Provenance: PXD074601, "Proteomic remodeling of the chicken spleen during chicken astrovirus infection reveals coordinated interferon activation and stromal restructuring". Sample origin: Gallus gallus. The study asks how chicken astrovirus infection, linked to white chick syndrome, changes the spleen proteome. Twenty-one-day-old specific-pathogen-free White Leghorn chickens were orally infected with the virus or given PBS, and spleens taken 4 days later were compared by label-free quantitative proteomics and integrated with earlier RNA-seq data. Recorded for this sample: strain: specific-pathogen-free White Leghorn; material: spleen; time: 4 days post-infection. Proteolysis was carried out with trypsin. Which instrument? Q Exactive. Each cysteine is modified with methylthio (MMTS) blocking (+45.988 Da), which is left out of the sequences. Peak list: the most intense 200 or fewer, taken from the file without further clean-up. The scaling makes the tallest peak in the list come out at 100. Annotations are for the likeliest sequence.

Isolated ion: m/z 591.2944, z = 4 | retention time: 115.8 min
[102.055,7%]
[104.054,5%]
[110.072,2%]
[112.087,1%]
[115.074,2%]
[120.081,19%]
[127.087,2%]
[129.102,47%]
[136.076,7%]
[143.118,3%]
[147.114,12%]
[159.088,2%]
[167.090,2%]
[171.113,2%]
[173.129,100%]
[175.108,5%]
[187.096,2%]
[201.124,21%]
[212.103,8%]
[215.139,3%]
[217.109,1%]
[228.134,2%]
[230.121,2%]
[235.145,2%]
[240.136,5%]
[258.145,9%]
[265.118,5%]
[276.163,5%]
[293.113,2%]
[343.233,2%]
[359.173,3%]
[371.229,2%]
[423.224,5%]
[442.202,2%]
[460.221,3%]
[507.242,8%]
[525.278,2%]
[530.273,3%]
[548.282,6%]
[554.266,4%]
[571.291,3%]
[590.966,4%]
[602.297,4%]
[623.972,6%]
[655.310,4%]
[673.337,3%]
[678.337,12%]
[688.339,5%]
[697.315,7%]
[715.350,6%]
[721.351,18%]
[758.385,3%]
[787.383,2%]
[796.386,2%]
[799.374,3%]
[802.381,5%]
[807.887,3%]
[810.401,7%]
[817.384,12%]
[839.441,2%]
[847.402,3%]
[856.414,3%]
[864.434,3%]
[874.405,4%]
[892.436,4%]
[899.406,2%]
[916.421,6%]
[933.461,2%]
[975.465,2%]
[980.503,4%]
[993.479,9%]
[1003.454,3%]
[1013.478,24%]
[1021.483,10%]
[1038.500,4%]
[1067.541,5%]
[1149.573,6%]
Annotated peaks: 173.13 (a2), 129.10 (y1-H2O), 1013.48 (y8), 201.12 (b2), 120.08 (F immonium), 721.35 (y18+++), 147.11 (y1), 678.34 (y17+++), 258.15 (y2-H2O), 507.24 (y8++), 212.10 (int PN), 102.06 (E immonium), 136.08 (Y immonium), 548.28 (int EYVR), 916.42 (y7), 802.38 (y6), 265.12 (int EY-CO), 104.05 (M immonium), 423.22 (y3), 602.30 (b11-H2O++), 655.31 (y5), 554.27 (y4), 359.17 (int PNF), 673.34 (y11++), 799.37 (y14-NH3++), 807.89 (y14++), 571.29 (y9++), 460.22 (int PNFT), 293.11 (int EY), 899.41 (y7-NH3), 112.09 (R-NH3 immonium)
Proposed sequence: SLEYVRPGN(+0.98)GFKPNFTMFEK
Reliability: 95%
Mods: deamidation on N9; Monoisotopic mass: 2361.1464 Da; Precursor mass error: +0.9 ppm; Backbone bonds with an ion: 12 of 19; Precursor neutral mass: 2361.148 Da